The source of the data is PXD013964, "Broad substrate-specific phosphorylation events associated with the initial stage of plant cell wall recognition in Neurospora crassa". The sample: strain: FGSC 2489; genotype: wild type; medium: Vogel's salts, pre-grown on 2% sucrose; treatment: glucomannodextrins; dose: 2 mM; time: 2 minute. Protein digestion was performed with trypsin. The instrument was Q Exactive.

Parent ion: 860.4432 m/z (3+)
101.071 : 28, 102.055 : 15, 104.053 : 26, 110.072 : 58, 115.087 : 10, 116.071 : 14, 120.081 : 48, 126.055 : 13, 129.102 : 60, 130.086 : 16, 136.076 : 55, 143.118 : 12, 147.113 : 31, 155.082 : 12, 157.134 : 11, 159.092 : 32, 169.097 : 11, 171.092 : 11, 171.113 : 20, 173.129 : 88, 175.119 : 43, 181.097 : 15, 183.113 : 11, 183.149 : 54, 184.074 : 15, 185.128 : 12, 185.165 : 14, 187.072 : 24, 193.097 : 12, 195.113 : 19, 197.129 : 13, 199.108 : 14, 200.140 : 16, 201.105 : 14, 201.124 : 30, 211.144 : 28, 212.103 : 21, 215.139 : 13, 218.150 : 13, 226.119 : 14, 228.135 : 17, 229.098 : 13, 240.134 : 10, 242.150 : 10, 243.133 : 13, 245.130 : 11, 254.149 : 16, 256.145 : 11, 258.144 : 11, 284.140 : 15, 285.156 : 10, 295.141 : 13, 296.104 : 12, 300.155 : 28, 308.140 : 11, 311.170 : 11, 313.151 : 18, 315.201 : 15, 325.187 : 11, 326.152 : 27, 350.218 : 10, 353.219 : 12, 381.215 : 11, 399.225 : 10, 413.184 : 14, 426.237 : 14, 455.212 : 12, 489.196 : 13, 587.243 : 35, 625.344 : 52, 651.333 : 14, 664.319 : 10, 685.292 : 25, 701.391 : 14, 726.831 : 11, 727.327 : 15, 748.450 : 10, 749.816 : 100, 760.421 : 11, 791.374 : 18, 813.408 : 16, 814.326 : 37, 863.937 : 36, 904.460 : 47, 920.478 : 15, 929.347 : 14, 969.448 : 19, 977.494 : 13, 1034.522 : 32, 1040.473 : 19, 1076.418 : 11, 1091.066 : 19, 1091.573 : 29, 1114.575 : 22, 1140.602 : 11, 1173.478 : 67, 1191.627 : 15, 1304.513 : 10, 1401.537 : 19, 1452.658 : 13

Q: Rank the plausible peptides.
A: EGIVLNNITFNDQGNVRPIFYR
Probability: 90%

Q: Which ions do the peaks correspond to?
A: 101.071 -> imm. Q; 102.055 -> a1; 120.081 -> imm. F; 136.076 -> imm. Y; 175.119 -> y1; 187.072 -> b2; 243.133 -> y3^2; 300.155 -> b3; 381.215 -> b4-H2O; 399.225 -> b4; 625.344 -> y10^2; 813.408 -> y13^2; 863.937 -> y14^2; 920.478 -> y15^2; 977.494 -> y16^2; 1034.522 -> y17^2; 1091.066 -> y18^2; 1091.573 -> y18^2+i; 1140.602 -> y19^2